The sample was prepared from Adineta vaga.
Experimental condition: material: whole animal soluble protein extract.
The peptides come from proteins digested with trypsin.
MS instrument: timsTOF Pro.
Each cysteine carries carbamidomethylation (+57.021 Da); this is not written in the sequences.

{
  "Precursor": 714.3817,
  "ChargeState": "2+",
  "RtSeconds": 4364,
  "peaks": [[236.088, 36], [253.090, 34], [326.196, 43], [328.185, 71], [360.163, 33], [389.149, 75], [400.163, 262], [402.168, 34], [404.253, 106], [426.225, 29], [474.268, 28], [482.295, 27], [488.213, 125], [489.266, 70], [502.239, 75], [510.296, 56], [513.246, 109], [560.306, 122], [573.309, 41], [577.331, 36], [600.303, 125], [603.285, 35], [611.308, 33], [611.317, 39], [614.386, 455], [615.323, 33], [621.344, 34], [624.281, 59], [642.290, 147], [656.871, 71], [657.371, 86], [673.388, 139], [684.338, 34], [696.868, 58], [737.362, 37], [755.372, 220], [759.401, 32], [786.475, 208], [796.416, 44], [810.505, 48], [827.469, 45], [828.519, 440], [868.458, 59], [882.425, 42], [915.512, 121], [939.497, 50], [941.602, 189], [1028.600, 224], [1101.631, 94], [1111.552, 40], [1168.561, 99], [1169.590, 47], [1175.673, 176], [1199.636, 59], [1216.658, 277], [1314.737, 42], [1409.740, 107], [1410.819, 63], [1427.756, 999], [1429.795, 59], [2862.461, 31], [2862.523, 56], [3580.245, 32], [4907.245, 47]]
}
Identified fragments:
489.266 → y4
560.306 → y5 +A
673.388 → y6 +I
786.475 → y7 +I
915.512 → y8 +E
1028.600 → y9 +L
1175.673 → y10 +F
656.871 → y11++ +H
253.090 → b2 +DH
400.163 → b3 +F
513.246 → b4 +L
642.290 → b5 +E
755.372 → b6 +I
868.458 → b7 +I
939.497 → b8 +A
1168.561 → b10 +ND
624.281 → b5-H2O
737.362 → b6-H2O
1427.756 → precursor
657.371 → y11++ iso1
Possible identities:
- DHFLEIIANDIK, probability 0.99
Mods: none
Molecular formula: C65H102N16O20
Calculated mass: 1426.7456 Da
Precursor error: +2.3 ppm
Order taken from the database: N9-D10, I11-K12
Further peaks fit a co-eluting peptide: LVDCLLTPISIGK (2+, m/z 714.91): b3 328.185, y4 404.253, y6 614.386, y8 828.519, y9 941.602, y10 1101.631, y11 1216.658